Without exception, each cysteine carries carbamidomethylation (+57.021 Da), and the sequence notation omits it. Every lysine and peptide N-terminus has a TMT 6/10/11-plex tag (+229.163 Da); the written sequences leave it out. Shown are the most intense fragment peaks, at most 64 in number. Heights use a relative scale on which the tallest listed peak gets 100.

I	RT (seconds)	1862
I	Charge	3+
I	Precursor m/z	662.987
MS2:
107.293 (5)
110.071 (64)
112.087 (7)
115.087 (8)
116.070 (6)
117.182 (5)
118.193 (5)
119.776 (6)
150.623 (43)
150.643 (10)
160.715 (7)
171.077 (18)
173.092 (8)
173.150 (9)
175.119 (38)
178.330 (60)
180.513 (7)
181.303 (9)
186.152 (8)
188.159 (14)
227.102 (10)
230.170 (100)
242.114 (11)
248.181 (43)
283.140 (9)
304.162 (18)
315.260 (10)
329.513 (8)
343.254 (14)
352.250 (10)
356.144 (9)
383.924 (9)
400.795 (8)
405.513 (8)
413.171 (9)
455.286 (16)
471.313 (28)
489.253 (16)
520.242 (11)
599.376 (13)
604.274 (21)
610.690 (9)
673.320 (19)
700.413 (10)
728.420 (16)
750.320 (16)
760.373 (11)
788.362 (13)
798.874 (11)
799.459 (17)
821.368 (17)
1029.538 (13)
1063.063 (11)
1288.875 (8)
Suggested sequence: LQQEATEHATESEER
Certainty: 0.90
Share of listed intensity explained: 43%; Bond coverage: 11 of 14; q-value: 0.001; Taxon: Homo sapiens; Precursor neutral mass: 1985.939 Da; Order taken from the database: T6-E7, T10-E11, S12-E13
Assigned peaks: 230.170 (cleaved tag), 110.071 (imm. H), 175.119 (y1), 471.313 (b2), 304.162 (y2), 821.368 (y7), 799.459 (b5), 728.420 (b4), 750.320 (y6), 343.254 (b1), 1029.538 (b7), 599.376 (b3), 520.242 (y4), 315.260 (a1), 112.087 (imm. R-NH3)

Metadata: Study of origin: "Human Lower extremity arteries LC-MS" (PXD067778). Sample: Homo sapiens. Sample details: material: lower extremity artery. Enzymatic digestion was performed using trypsin. Measured on TripleTOF 5600 (HCD).